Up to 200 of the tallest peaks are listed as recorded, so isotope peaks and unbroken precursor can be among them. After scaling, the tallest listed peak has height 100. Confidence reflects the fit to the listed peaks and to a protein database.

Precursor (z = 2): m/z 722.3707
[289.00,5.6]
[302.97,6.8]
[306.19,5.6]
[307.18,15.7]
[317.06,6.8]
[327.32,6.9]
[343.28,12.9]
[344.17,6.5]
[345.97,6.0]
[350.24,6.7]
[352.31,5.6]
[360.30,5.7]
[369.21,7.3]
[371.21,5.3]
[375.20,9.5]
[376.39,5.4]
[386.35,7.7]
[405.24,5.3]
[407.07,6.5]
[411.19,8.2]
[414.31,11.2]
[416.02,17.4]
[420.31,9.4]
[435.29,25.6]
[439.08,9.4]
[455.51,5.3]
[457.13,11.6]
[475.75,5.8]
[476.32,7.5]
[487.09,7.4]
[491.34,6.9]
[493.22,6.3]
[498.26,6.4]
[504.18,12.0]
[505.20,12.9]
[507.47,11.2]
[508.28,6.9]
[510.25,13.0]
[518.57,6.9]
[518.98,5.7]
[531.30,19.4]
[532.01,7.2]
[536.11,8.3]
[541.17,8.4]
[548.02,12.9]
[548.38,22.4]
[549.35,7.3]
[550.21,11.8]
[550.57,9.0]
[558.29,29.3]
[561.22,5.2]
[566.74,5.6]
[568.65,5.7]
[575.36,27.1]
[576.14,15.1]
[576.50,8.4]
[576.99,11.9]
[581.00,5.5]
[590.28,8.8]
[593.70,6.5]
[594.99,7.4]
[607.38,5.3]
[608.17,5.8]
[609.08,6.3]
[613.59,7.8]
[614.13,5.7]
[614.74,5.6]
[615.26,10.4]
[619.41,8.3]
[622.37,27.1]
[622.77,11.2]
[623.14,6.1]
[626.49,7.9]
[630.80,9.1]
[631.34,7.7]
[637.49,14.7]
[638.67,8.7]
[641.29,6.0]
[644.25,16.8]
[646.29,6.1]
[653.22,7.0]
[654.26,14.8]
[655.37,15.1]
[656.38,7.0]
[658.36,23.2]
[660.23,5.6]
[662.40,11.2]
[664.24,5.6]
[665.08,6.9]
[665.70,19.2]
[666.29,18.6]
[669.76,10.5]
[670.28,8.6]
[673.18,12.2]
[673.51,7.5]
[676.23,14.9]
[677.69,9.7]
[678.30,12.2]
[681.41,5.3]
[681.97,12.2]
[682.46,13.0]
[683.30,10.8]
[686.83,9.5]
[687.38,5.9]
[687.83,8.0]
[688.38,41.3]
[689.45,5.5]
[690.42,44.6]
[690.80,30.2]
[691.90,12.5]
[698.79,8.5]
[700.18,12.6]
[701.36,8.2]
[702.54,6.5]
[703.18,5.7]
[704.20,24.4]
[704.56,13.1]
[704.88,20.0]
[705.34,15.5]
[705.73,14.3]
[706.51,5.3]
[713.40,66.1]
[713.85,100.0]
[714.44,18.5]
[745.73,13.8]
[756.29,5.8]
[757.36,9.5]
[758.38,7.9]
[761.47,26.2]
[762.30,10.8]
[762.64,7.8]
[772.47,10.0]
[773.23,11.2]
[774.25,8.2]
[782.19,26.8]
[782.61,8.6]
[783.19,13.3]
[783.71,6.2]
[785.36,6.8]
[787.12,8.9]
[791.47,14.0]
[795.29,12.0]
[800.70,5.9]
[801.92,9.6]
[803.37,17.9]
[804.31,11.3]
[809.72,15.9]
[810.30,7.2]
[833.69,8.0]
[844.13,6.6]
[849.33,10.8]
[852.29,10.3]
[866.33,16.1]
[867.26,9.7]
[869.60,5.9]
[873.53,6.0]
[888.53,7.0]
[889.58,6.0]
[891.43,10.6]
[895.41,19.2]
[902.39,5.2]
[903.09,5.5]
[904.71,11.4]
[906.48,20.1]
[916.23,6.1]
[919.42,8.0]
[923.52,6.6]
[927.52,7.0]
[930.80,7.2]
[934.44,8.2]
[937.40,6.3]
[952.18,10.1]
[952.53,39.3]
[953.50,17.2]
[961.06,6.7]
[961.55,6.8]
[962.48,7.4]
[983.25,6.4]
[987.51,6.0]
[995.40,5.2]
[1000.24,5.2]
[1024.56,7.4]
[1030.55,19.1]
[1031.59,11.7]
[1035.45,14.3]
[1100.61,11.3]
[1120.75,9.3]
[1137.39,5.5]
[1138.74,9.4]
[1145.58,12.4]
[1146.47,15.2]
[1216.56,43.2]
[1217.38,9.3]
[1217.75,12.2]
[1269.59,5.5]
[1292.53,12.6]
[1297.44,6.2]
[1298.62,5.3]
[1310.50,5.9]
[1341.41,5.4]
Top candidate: VKADNLDIAEAER
Match confidence: very strong
Not ruled out: n/a
Mods: none | Formula: C60H102N18O23 | Mass error: -6.7 ppm | Bond coverage: 9 of 12 | Protein match: Intraflagellar transport protein 74 homolog (AB1Y20_008340, A0AB34IUB6) | Protein positions: 316-328 | Taxon: Prymnesium parvum
Interpreted peaks:
375.20 → y3
386.35 → a4
414.31 → b4
504.18 → y4
510.25 → b5-H2O
558.29 → y5-NH3
575.36 → y5
641.29 → b6
688.38 → y6
689.45 → y6 iso1
713.85 → precursor-H2O++
785.36 → y7-H2O
803.37 → y7
804.31 → y7 iso1
923.52 → b9-NH3
1030.55 → y9
1031.59 → y9 iso1
1145.58 → y10
1216.56 → y11
1217.38 → y11 iso1
1269.59 → b12

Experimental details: Species: Prymnesium parvum. Sample details: strain: 12B1; material: lyophilized cell pellet; extract: tryptic peptides (urea/SDS lysate). Cleavage enzyme: trypsin. Tandem mass spectra were obtained on Orbitrap Fusion by means of CID fragmentation. The fragment scans are low resolution (about ±0.5 m/z).